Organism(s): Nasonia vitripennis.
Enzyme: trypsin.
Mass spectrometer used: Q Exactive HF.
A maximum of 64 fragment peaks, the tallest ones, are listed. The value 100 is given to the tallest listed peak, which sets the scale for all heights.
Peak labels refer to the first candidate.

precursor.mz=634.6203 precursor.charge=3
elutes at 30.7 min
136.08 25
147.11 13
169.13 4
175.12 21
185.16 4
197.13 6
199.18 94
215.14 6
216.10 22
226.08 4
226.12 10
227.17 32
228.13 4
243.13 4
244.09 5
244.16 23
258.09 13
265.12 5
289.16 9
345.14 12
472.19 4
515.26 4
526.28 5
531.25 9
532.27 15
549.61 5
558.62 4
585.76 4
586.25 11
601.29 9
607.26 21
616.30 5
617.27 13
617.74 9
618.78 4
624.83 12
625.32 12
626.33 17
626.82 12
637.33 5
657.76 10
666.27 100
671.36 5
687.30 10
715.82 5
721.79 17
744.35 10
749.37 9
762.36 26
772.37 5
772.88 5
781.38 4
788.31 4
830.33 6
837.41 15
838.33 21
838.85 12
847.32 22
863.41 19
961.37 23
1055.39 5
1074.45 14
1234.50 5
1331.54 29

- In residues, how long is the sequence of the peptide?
  15 residues long.

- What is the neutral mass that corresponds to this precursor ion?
  The neutral mass is 1900.839 Da, from (m/z − 1.00728) × 3.

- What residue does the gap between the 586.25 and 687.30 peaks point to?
  A residue mass of 101.05, that of threonine (T), matches the observed gap of 101.05.

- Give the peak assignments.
  175.12 (y1), 197.13 (internal IT-H2O), 199.18 (a2), 215.14 (internal IT), 216.10 (internal TN), 226.08 (internal NE-H2O), 227.17 (b2), 228.13 (internal LN), 244.09 (internal NE), 258.09 (internal PC[+57.0215]), 289.16 (y2), 345.14 (internal TNE), 586.25 (y4), 617.74 (y9 2+), 657.76 (y10-NH3 2+), 666.27 (y10 2+), 687.30 (y5), 721.79 (y11-H2O 2+), 847.32 (y6), 961.37 (y7), 1074.45 (y8), 1331.54 (y10)

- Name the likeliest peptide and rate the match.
  IITNEPC[+57.0215]LNC[+57.0215]TC[+57.0215]HNR
Confidence: 99%